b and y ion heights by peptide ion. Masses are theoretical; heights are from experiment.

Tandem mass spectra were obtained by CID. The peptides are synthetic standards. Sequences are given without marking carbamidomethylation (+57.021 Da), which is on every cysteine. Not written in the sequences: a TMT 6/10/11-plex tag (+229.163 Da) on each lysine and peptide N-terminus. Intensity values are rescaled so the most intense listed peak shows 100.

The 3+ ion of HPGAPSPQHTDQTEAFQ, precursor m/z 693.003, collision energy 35
294.145	8	y2
365.182	2	y3
367.229	4	b1
388.716	2	b6++
494.225	1	y4
501.272	2	b8++
521.303	2	b3
569.801	1	b9++
592.340	4	b4
595.272	43	y5
602.765	1	y10++
620.325	3	b10++
651.291	8	y11++
677.839	6	b11++
741.868	8	b12++
743.334	3	y13++
776.425	1	b6
792.392	5	b13++
855.890	10	y16++
856.913	37	b14++
892.432	100	b15++
965.966	100	b16++

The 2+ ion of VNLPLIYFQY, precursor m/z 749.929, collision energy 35
310.140	12	y2
443.282	2	b2
457.208	14	y3
556.366	21	b3
620.271	53	y4
653.418	4	b4
733.356	9	y5
766.502	17	b5
879.586	100	b6
943.492	9	y7
1042.650	61	b7
1056.576	1	y8
1170.619	1	y9
1189.718	38	b8

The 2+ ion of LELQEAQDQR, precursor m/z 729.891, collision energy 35
303.178	53	y2
343.254	5	b1
472.297	14	b2
546.263	1	y4
585.381	7	b3
617.300	14	y5
713.440	10	b4
746.343	3	y6
842.482	20	b5
874.401	4	y7
913.519	9	b6
987.485	11	y8
1041.578	7	b7
1116.528	10	y9
1156.605	100	b8
1284.663	4	b9